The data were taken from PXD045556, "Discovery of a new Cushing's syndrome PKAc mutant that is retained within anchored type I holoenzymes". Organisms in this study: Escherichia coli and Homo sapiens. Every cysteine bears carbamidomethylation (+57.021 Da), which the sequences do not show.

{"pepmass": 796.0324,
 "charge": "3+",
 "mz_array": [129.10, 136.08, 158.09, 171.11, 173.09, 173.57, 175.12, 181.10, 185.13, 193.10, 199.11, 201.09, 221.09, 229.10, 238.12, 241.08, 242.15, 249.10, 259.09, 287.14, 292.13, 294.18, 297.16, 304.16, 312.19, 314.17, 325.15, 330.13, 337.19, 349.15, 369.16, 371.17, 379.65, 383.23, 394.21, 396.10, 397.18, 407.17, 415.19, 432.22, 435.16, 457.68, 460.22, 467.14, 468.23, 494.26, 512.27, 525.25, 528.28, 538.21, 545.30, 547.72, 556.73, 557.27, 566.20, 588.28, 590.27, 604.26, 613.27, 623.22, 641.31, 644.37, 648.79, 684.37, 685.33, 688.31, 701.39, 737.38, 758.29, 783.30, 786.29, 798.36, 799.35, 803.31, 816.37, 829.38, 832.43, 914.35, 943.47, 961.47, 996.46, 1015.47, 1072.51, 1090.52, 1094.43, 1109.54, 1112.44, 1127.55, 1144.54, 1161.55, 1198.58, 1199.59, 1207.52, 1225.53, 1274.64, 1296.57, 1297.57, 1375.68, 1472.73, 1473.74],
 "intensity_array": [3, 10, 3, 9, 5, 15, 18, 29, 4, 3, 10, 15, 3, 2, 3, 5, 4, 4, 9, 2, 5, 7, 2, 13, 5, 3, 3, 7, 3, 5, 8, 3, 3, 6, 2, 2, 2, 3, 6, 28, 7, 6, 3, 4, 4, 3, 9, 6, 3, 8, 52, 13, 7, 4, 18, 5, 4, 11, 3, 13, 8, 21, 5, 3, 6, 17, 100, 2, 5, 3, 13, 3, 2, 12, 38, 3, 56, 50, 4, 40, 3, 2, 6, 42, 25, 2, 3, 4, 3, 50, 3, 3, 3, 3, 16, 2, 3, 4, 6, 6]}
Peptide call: MPS(ph)AVGYQPTLAEEMGVLQER
Confidence in the match: 0.98
Mods: phosphorylation on S3
Chemical formula: C99H161N26O36PS2
Calculated monoisotopic mass: 2385.0746 Da
Error: +0.3 ppm
Explained intensity: 85%
Bond coverage: 19 of 20
Measured neutral mass: 2385.075 Da
Order taken from the database: M1-P2
Fragment assignments: 136.08 imm Y; 158.09 y(1)-NH3+; 171.11 int(AV); 173.09 int(AE-CO); 175.12 y(1)+; 181.10 int(PT-H2O); 185.13 int(LA); 193.10 int(GY-CO); 199.11 int(PT); 201.09 int(AE); 221.09 int(GY); 229.10 b(2)+; 241.08 int(EE-H2O); 242.15 int(LQ); 259.09 int(EE); 287.14 y(2)-NH3+; 292.13 int(YQ); 294.18 int(PTL-H2O); 304.16 y(2)+; 312.19 int(PTL); 314.17 int(LAE); 330.13 int(AEE); 349.15 int(GYQ); 369.16 b(4)-H3PO4+; 383.23 int(PTLA); 396.10 b(3)+; 415.19 y(3)-NH3+; 432.22 y(3)+; 435.16 int(PS(ph)AV); 467.14 b(4)+; 468.23 b(5)-H3PO4+; 512.27 int(PTLAE); 525.25 b(6)-H3PO4+; 528.28 y(4)-NH3+; 538.21 a(5)+; 545.30 y(4)+; 566.20 b(5)+; 623.22 b(6)+; 641.31 int(PTLAEE); 644.37 y(5)+; 684.37 y(6)-NH3+; 688.31 b(7)-H3PO4+; 701.39 y(6)+; 758.29 a(7)+; 786.29 b(7)+; 816.37 b(8)-H3PO4+; 832.43 y(7)+; 914.35 b(8)+; 943.47 y(8)-H2O+; 961.47 y(8)+; 1072.51 y(9)-H2O+; 1090.52 y(9)+; 1094.43 b(10)-H2O+; 1112.44 b(10)+; 1127.55 b(11)-H3PO4+; 1161.55 y(10)+; 1198.58 b(12)-H3PO4+; 1199.59 b(12)-H3PO4+ M+1; 1207.52 b(11)-H2O+; 1225.53 b(11)+; 1274.64 y(11)+; 1296.57 b(12)+; 1297.57 b(12)+ M+1; 1375.68 y(12)+; 1472.73 y(13)+; 1473.74 y(13)+ M+1